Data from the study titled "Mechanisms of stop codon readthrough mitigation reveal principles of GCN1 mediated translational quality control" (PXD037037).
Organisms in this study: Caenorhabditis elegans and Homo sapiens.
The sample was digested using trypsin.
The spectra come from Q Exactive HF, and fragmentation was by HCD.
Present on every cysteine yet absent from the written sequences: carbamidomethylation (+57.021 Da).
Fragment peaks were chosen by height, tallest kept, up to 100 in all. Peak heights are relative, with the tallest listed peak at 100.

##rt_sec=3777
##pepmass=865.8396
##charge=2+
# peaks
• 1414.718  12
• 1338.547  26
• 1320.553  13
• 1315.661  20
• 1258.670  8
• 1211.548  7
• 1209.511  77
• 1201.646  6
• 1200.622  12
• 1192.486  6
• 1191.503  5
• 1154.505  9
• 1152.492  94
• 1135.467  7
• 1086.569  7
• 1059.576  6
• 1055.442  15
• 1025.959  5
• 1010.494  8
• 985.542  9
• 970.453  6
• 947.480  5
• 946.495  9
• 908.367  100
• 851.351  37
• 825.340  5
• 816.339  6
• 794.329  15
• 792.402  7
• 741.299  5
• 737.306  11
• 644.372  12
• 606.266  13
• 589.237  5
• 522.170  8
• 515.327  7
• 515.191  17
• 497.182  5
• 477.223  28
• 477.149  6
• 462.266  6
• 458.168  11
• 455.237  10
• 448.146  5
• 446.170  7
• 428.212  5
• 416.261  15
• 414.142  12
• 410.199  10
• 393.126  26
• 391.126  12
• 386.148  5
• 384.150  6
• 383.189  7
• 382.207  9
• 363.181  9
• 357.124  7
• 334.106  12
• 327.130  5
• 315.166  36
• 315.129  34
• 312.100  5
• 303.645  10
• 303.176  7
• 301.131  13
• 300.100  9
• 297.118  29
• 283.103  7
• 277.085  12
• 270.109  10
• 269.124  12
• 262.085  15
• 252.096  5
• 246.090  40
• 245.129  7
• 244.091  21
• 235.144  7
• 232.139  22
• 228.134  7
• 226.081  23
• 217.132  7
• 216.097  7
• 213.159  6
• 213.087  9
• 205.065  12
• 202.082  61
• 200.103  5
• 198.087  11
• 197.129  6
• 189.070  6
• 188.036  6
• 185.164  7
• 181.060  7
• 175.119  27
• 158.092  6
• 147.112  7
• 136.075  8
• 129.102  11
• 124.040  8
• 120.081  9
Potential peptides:
1) M(+15.99)GGMEGPFGGGMENMGR [likely, 80%]
2) MGGM(+15.99)EGPFGGGMENMGR [long shot, 15%]
Taxon: Homo sapiens
Precursor neutral mass: 1729.665 Da
Peak labels, taking the likeliest candidate: 175.119: y1 +R; 232.139: y2 +G; 363.181: y3 +M; 477.223: y4 +N; 606.266: y5 +E; 737.306: y6 +M; 794.329: y7 +G; 851.351: y8 +G; 908.367: y9 +G; 1055.442: y10 +F; 1152.492: y11 +P; 1209.511: y12 +G; 1338.547: y13 +E; 205.065: b2 +M(+15.99)G; 262.085: b3 +G; 393.126: b4 +M; 522.170: b5 +E; 158.092: y1-17; 589.237: y5-17; 1135.467: y11-17; 1191.503: y12-18; 1192.486: y12-17; 1320.553: y13-18; 198.087: b3-64; 458.168: b5-64; 515.191: b6-64; 816.339: b9-64; 189.070: int. GM; 216.097: int. EN-28; 217.132: int. PF-28; 226.081: int. EN-18; 244.091: int. EN; 245.129: int. PF; 246.090: int. NM; 120.081: immonium F